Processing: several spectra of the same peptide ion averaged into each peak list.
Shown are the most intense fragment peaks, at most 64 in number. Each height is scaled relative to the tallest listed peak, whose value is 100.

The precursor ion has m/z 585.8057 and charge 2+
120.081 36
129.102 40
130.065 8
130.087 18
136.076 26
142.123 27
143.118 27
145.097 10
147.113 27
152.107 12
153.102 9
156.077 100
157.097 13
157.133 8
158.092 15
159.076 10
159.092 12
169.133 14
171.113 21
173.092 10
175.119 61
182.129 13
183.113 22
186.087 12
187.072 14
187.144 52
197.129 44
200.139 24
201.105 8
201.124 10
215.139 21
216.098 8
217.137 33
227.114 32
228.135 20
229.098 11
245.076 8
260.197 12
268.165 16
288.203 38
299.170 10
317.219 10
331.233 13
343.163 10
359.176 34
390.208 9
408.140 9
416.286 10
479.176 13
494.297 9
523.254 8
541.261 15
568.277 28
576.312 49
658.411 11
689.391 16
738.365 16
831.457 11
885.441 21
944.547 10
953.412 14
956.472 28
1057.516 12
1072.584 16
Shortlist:
1. LTAFDEYAIK (confidence 99%)
Modifications: none | Molecular formula: C55H83N11O17 | Matched intensity: 32% | Protein: Transcriptional regulatory protein BtsR (btsR, P0AFT5) | Position in protein: 80-89 | Taxon: Escherichia coli
Peak identities: 120.081 Imm-F, 129.102 y1-H2O, 130.087 y1-NH3, 136.076 Imm-Y, 147.113 y1, 187.144 a2, 197.129 b2-H2O, 215.139 b2, 260.197 y2, 268.165 b3-H2O, 331.233 y3, 408.140 DEY internal, 479.176 DEYA internal, 494.297 y4, 738.365 y6, 885.441 y7, 956.472 y8, 1057.516 y9

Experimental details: The sample material stems from Escherichia coli. Spectra were acquired by HCD fragmentation.